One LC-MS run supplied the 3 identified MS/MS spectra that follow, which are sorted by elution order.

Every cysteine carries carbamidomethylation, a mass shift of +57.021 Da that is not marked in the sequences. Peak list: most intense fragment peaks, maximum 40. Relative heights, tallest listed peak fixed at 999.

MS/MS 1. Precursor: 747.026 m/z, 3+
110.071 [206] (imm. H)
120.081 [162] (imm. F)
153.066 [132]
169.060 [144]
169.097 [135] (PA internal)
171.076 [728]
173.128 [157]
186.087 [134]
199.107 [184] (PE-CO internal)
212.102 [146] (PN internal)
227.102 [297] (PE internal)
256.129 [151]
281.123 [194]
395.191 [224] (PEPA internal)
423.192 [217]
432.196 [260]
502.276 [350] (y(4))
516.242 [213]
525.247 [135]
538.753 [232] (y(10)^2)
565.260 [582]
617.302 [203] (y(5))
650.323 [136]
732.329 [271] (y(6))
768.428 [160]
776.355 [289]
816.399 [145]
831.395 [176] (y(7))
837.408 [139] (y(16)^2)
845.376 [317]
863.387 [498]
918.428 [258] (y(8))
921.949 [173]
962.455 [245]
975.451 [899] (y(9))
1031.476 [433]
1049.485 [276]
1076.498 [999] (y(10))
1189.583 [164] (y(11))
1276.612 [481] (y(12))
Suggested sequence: [Acetyl]-EPEPAPNSVSITGSVDDHFAK, probability 0.90
PTMs: acetylation on the N-terminus | Source protein: Transcription cofactor vestigial-like protein 4 (VGLL4, Q14135) | Residues: 223-243 | Organism: Homo sapiens | Observed mass: 2238.056 Da

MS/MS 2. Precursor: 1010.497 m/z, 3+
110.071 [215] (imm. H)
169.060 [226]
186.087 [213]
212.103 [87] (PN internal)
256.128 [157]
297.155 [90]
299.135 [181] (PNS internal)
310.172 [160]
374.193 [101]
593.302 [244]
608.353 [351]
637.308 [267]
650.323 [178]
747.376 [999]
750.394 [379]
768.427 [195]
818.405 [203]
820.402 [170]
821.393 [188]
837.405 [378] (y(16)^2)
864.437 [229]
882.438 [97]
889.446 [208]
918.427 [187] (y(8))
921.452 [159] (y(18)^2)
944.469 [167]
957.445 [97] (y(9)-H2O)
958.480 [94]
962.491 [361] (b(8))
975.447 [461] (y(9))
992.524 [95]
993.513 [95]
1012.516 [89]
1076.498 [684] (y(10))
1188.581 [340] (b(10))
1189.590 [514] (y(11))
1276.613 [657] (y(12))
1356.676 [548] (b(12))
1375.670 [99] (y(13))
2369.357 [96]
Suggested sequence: [Acetyl]-SLGKNYKEPEPAPNSVSITGSVDDHFAK, probability 0.90
PTMs: acetylation on the N-terminus | Source protein: Transcription cofactor vestigial-like protein 4 (VGLL4, Q14135) | Residues: 216-243 | Organism: Homo sapiens | Observed mass: 3028.469 Da

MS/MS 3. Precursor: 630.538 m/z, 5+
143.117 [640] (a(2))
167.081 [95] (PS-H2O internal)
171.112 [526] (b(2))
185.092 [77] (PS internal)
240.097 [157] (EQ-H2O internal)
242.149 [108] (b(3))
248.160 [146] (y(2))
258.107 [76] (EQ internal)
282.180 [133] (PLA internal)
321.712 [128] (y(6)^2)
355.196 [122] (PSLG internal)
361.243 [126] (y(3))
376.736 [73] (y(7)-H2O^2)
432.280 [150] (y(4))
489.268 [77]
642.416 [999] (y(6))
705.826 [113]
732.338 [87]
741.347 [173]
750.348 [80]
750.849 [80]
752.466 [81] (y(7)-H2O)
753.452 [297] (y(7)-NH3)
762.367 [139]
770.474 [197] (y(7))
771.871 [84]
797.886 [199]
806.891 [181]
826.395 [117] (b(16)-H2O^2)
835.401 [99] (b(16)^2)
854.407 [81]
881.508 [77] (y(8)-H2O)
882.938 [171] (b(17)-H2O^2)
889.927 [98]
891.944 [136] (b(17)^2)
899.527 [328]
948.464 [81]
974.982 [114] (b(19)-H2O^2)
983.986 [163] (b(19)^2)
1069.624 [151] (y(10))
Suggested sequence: AVAPTM[Oxidation]SLHGSHLYTSLPSLGLEQPLALTK, probability 0.90
PTMs: oxidation on M6 | Source protein: Transcription cofactor vestigial-like protein 4 (VGLL4, Q14135) | Residues: 108-137 | Organism: Homo sapiens | Observed mass: 3147.654 Da

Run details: The analysed material came from Homo sapiens. Protease: trypsin. For these spectra the fragmentation method was HCD.